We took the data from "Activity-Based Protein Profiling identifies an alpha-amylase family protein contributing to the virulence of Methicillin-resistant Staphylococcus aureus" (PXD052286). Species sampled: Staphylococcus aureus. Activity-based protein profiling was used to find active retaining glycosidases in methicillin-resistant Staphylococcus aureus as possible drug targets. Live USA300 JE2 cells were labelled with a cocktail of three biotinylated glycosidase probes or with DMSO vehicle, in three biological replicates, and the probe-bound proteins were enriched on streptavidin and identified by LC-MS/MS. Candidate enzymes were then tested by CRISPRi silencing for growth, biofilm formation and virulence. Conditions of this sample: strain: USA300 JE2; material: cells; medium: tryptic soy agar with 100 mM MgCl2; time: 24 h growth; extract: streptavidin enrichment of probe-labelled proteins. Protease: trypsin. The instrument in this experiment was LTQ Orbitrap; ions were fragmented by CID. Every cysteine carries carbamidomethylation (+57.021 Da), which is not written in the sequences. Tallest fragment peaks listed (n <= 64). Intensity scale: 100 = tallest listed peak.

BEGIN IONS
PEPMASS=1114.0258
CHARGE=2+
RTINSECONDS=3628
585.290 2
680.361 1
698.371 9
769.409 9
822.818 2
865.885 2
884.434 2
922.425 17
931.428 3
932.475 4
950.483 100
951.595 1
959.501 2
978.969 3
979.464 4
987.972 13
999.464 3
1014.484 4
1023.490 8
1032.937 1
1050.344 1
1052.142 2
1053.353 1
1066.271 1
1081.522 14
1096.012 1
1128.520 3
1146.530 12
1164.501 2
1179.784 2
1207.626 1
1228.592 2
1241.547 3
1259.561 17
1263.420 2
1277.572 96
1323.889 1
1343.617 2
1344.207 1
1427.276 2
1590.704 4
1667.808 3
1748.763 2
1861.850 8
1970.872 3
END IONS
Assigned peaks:
y9 950.483
y10 +M 1081.522
y11 +F 1228.592
y12 +D 1343.617
y15 +PLN 1667.808
b8 884.434
b9 +D 999.464
b10 +F 1146.530
b11 +M 1277.572
b14 +PDT 1590.704
b16 +GT 1748.763
b17 +I 1861.850
y9-H2O 932.475
b10-H2O 1128.520
b11-H2O 1259.561
int. PDTGTI 585.290
Rank 1: ITTEDPLNDFMPDTGTIIAY
Match confidence: good, 90%
Close rivals: none
PTMs: none; Elemental formula: C99H151N21O35S; Calculated mass: 2226.0402 Da; Share of listed intensity explained: 73%; Bond coverage: 8 of 19; Protein match: Pyruvate carboxylase (pycA, A0A0H3JRU9); Species: Staphylococcus aureus; Neutral mass: 2226.037 Da; Order not shown by the fragments: I1-D5, P6-N8, P12-T14, G15-T16, I18-Y20